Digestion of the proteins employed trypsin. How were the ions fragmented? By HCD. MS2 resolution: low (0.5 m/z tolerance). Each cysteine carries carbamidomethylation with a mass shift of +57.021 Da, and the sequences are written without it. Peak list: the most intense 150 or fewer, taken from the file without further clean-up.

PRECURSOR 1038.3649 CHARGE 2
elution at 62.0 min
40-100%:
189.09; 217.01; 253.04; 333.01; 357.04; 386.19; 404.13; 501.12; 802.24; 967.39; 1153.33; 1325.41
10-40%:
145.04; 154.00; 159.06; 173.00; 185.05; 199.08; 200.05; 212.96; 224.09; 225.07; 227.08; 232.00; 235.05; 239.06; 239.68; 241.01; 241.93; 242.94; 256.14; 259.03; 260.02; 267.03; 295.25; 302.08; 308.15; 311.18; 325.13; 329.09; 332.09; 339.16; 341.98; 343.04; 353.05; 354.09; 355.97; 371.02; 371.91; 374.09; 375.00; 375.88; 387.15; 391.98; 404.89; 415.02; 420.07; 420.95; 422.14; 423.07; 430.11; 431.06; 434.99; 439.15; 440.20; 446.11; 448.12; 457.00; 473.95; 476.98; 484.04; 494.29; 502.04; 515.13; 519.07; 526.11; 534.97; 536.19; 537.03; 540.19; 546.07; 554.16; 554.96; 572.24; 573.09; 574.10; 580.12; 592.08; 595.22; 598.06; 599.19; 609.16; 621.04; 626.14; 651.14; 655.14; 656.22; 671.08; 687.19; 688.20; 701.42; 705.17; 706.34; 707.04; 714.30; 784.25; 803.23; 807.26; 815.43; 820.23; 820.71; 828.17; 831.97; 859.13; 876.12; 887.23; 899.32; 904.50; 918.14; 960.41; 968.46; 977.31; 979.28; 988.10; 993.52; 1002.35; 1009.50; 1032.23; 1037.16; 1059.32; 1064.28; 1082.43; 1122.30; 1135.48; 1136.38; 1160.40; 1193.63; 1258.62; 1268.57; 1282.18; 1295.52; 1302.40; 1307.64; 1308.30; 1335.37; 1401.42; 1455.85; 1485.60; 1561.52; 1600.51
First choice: SEDGSDCGDADFDWDHTF
Est. probability: 99%
PTMs: only the fixed ones; Molecular formula: C86H110N22O37S; Matched intensity: 25%; Precursor neutral mass: 2074.715 Da; Termini: one end was not made by the enzyme
Annotated peaks: 267.03 y2 +TF, 404.13 y3 +H, 519.07 y4 +D, 705.17 y5 +W, 820.23 y6 +D, 967.39 y7 +F, 1082.43 y8 +D, 1153.33 y9 +A, 1268.57 y10 +D, 1325.41 y11 +G, 1485.60 y12 +C, 1600.51 y13 +D, 217.01 b2 +SE, 332.09 b3 +D, 199.08 b2-H2O, 371.02 b4-H2O, 573.09 b6-H2O, 189.09 a2, 448.12 a5, 159.06 immonium W, 968.46 y7 isotope